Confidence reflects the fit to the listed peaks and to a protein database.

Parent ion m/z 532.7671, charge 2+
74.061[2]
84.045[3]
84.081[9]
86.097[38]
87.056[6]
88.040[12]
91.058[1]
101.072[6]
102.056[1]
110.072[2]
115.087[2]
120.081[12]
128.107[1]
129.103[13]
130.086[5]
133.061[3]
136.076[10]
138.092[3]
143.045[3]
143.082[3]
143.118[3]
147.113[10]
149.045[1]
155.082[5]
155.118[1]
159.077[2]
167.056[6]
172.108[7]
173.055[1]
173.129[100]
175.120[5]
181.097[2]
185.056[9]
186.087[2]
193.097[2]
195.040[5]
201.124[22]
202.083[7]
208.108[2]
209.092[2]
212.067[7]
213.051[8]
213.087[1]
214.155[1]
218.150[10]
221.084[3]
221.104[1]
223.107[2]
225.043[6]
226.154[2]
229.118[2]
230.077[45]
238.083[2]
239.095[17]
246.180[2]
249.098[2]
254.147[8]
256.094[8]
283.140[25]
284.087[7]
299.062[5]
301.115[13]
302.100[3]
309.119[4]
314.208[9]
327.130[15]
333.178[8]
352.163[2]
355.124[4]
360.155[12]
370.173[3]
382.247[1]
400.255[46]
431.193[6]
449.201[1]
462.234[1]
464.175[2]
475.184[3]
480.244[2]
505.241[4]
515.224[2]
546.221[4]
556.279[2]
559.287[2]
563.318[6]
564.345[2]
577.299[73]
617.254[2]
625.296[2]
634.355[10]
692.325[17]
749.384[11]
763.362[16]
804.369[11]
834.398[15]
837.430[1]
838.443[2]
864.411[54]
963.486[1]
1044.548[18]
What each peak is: 147.113 (y1 +K), 246.180 (y2 +V), 400.255 (y4 +PG), 563.318 (y5 +Y), 634.355 (y6 +A), 749.384 (y7 +D), 864.411 (y8 +D), 201.124 (b2 +SL), 129.103 (y1-H2O), 130.086 (y1-NH3), 382.247 (y4-H2O), 480.244 (y9-H2O++), 173.129 (a2), 302.100 (internal-DDA), 84.081 (immonium K-NH3), 86.097 (immonium L/I), 88.040 (immonium D), 136.076 (immonium Y)
Best match: SLDDAYPGVK
Match probability: 99%
Chemical formula: C47H73N11O17
Calculated mass: 1063.5186 Da
Precursor error: +1.0 ppm
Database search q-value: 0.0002
Observed mass: 1063.520 Da
Residues the ladder does not order: S1-L2, P7-G8

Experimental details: The sample derives from Flavobacterium johnsoniae. Conditions of this sample: strain: CJ1827 (streptomycin-resistant derivative of ATCC 17061); material: cell lysate; medium: Casitone Yeast Extract (CYE); extract: anti-GFP co-immunoprecipitation after DSSO cross-linking. The enzyme used for digestion was trypsin. Source instrument: Q Exactive Plus. Where isotope peaks gave a fragment's charge, it was converted to its singly charged m/z.